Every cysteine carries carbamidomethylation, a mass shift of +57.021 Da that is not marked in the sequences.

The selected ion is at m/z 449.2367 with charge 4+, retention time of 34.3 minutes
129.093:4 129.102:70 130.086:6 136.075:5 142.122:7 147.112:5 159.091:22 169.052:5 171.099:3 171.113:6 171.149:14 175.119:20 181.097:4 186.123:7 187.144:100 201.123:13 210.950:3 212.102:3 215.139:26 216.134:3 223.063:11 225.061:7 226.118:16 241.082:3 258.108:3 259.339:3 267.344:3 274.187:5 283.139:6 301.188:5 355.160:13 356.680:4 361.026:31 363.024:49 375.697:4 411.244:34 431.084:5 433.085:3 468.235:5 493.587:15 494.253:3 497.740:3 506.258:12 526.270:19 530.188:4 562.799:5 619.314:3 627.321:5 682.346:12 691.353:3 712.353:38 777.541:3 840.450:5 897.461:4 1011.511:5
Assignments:
* 187.144 = a2
* 712.353 = y5
* 411.244 = y3
* 215.139 = b2
* 159.091 = immonium W
* 175.119 = y1
* 526.270 = y4
* 226.118 = internal PQ
* 493.587 = y12^3
* 355.160 = internal PQE
* 506.258 = y8^2
* 682.346 = y11-H2O^2
* 186.123 = internal GK
* 1011.511 = y8
* 562.799 = y9^2
* 627.321 = y10^2
* 274.187 = y2
* 840.450 = y6
* 897.461 = b8
* 356.680 = y5^2
* 691.353 = y11^2
* 497.740 = y8-NH3^2
* 258.108 = internal QE
Top candidate: TITPQEINGKWDHVR 99%
Modifications: none
Calculated monoisotopic mass: 1792.9220 Da
Precursor mass error: -2.4 ppm
Source protein: Alpha-actinin-1 (ACTN1, P12814)
Protein positions: 594-608
Taxon: Homo sapiens

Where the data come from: The origin of the sample is Homo sapiens. Conditions of this sample: clinical group: rheumatoid arthritis; material: CD8+ T cells; method: LC-MS/MS Q Exactive. Method used for fragmentation: HCD.